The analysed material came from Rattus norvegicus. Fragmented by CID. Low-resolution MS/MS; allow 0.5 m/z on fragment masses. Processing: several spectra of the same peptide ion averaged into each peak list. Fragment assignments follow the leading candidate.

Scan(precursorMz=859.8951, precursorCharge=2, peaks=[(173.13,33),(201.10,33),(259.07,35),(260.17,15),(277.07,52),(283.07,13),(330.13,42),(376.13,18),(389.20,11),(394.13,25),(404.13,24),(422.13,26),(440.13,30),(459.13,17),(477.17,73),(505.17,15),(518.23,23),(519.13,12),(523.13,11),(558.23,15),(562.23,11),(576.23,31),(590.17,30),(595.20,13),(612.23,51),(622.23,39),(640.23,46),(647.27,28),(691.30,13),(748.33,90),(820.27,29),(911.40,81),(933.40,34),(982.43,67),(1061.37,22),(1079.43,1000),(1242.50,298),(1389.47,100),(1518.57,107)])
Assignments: 260.17: y2, 389.20: y3, 518.23: y4, 647.27: y5, 748.33: y6, 911.40: y7, 982.43: y8, 1079.43: y9, 1242.50: y10, 1389.47: y11, 1518.57: y12, 201.10: b2, 330.13: b3, 477.17: b4, 640.23: b5, 1061.37: y9-H2O, 459.13: b4-H2O, 622.23: b5-H2O, 173.13: a2, 612.23: a5
Suggested sequence: TVEM(ox)YPAYTEEELK (99%)
Mods: oxidation on M4
Source protein: Nucleobindin-1 (Nucb1, Q63083)
Position in protein: 334-347
Order taken from the database: T1-V2, L13-K14